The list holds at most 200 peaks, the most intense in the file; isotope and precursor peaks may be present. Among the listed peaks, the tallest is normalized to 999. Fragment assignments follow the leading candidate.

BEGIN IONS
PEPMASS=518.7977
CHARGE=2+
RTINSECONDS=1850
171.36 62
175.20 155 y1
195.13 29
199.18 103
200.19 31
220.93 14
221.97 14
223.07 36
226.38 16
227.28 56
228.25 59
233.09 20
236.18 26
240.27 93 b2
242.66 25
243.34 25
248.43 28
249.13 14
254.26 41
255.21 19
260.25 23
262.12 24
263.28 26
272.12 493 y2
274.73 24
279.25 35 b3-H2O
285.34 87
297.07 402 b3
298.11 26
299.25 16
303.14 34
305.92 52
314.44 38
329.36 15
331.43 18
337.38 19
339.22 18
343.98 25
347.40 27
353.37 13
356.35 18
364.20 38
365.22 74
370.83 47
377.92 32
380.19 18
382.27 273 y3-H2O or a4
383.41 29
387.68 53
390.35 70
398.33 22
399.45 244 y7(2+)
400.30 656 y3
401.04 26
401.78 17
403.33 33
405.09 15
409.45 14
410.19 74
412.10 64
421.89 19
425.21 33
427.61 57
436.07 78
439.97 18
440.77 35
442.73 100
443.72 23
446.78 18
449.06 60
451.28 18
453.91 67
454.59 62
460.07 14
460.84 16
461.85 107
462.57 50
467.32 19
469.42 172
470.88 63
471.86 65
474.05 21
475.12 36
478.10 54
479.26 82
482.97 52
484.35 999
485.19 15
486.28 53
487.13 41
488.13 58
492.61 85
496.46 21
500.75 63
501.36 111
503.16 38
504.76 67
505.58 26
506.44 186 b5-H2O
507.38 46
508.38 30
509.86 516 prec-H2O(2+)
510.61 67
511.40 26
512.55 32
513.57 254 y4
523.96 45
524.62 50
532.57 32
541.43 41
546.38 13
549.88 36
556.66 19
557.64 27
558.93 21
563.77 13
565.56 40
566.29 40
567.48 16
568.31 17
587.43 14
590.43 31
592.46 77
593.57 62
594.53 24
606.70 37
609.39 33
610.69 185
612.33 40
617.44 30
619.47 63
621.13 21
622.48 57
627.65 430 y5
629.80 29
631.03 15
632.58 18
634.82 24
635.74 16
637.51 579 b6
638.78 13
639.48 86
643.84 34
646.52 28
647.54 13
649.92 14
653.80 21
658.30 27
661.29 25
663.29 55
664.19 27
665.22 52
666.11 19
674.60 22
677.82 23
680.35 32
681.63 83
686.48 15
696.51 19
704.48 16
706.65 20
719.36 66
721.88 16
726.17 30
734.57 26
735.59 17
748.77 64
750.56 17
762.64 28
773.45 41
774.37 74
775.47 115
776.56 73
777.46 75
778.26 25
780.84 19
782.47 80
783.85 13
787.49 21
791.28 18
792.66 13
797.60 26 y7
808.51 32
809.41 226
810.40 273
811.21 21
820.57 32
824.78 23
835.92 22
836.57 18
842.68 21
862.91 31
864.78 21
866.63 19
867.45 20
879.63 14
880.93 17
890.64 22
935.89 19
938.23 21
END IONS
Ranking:
- (pyro)-QQGLNIKPR (99%)
Molecular formula: C45H77N15O13 | Monoisotopic mass: 1035.5825 Da | Mass error: -1.6 ppm | Matched intensity: 34% | Bonds covered: 7 of 8 | Precursor neutral mass: 1035.581 Da | Residues the ladder does not order: Q1-Q2

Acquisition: Derived from Arabidopsis thaliana. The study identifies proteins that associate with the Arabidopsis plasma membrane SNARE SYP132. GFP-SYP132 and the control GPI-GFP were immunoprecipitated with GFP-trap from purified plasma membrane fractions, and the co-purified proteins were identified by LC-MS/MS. Recorded for this sample: material: plasma membrane fraction, GFP-trap co-immunoprecipitate. Proteolysis was carried out with trypsin. The peptide ions were fragmented by CID; the mass spectrometer was LTQ Orbitrap Elite. Fragment m/z values are accurate only to about 0.5.